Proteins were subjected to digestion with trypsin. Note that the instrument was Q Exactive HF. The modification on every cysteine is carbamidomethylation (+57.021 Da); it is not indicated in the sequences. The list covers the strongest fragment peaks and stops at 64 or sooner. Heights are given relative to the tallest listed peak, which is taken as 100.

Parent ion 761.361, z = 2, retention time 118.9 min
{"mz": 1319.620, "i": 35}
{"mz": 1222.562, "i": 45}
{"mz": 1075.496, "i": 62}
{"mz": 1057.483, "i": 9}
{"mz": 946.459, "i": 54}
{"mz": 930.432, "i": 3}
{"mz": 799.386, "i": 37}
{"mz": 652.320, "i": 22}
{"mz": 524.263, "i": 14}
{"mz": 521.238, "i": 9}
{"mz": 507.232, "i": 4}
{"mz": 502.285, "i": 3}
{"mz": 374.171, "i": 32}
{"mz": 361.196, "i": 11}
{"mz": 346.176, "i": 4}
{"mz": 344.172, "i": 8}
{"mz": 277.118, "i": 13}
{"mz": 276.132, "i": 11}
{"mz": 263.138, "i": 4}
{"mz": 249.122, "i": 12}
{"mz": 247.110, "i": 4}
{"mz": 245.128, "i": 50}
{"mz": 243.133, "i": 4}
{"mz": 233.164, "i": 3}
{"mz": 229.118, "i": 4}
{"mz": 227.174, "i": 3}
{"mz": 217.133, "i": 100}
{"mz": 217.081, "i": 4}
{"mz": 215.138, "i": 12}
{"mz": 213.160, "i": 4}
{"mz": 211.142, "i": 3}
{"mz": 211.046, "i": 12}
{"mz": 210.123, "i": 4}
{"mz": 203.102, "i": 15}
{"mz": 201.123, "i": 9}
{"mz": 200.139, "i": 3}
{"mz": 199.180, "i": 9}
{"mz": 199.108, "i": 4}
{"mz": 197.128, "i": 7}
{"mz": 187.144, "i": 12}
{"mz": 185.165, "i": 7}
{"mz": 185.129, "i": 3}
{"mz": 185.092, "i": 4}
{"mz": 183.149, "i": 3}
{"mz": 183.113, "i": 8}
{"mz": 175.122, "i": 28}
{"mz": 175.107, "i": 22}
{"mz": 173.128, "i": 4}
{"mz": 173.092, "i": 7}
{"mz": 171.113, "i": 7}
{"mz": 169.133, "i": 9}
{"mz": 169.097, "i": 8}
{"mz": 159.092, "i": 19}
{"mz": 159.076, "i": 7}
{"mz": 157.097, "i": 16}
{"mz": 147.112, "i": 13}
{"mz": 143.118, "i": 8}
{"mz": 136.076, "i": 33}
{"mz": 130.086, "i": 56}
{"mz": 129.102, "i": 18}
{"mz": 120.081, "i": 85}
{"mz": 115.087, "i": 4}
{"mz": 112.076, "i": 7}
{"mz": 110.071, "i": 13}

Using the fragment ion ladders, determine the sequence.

For the precursor at m/z 761.361 in charge state 2+, the neutral mass is 1520.707 Da.

y ladder as read from the C-terminus, with water plus a proton (19.018) as the base:
y1 175.122: +156.104 = R
y2 361.196: +186.074 = W
y3 524.263: +163.067 = Y
y4 652.320: +128.057 = Q
y5 799.386: +147.066 = F
y6 946.459: +147.073 = F
y7 1075.496: +129.037 = E
y8 1222.562: +147.066 = F
y9 1319.620: +97.058 = P
MH+ exceeds the last y ion by 202.09, corresponding to a gap that fits A + M, or T + T (order open)

Sequence with mass gaps: [202.09 Da]PFEFFQYWR.

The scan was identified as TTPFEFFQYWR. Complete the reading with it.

TT accounts for the 202.09 gap (calc. 202.095).
Peptide mass: 1520.709 Da (calculated).

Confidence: very high
What each peak is: 120.081 is Imm-F, 136.076 is Imm-Y, 159.092 is Imm-W, 171.113 is int TP-CO, 175.107 is a2, 175.122 is y1, 185.092 is b2-H2O, 199.108 is int TP, 203.102 is b2, 217.133 is int PF-CO, 245.128 is int PF, 249.122 is int FE-CO, 276.132 is int FQ, 277.118 is int FE, 344.172 is y2-NH3, 346.176 is int TPF, 361.196 is y2, 374.171 is int PFE, 507.232 is y3-NH3, 521.238 is int PFEF, 524.263 is y3, 652.320 is y4, 799.386 is y5, 946.459 is y6, 1057.483 is y7-H2O, 1075.496 is y7, 1222.562 is y8, 1319.620 is y9